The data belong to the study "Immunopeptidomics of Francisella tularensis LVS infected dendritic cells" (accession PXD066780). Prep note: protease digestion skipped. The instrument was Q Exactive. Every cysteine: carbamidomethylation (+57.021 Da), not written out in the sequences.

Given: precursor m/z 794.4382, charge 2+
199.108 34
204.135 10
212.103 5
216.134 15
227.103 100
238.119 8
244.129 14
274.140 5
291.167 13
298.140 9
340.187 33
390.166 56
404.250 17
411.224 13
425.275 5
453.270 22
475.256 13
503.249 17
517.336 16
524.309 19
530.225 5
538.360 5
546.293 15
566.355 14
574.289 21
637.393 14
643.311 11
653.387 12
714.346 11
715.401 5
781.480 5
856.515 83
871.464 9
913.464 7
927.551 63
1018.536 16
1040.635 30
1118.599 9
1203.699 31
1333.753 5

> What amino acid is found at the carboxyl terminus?
Residue: glycine (G).

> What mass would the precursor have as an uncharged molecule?
1586.862 Da, which is the difference m/z − 1.00728 multiplied by 2.

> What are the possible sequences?
GTPEYLAPEIILSKG
Confidence: confident, 99%

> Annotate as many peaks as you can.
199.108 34 n/a
204.135 10 y2
212.103 5 n/a
216.134 15 n/a
227.103 100 n/a
238.119 8 b3-H2O
244.129 14 n/a
274.140 5 y3-NH3
291.167 13 y3
298.140 9 internal APE
340.187 33 internal PEI
390.166 56 internal PEY
404.250 17 y4
411.224 13 internal LAPE
425.275 5 n/a
453.270 22 internal PEII
475.256 13 n/a
503.249 17 internal PEYL
517.336 16 y5
524.309 19 n/a
530.225 5 b5-H2O
538.360 5 n/a
546.293 15 n/a
566.355 14 internal PEIIL
574.289 21 internal PEYLA
637.393 14 n/a
643.311 11 b6-H2O
653.387 12 internal PEIILS
714.346 11 b7-H2O
715.401 5 y13++
781.480 5 n/a
856.515 83 y8
871.464 9 n/a
913.464 7 n/a
927.551 63 y9
1018.536 16 n/a
1040.635 30 y10
1118.599 9 n/a
1203.699 31 y11
1333.753 5 n/a

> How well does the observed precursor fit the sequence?
The theoretical m/z is 794.4351, which gives an error of +3.9 ppm.

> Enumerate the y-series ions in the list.
y2, y3, y4, y5, y8, y9, y10, y11 and y13.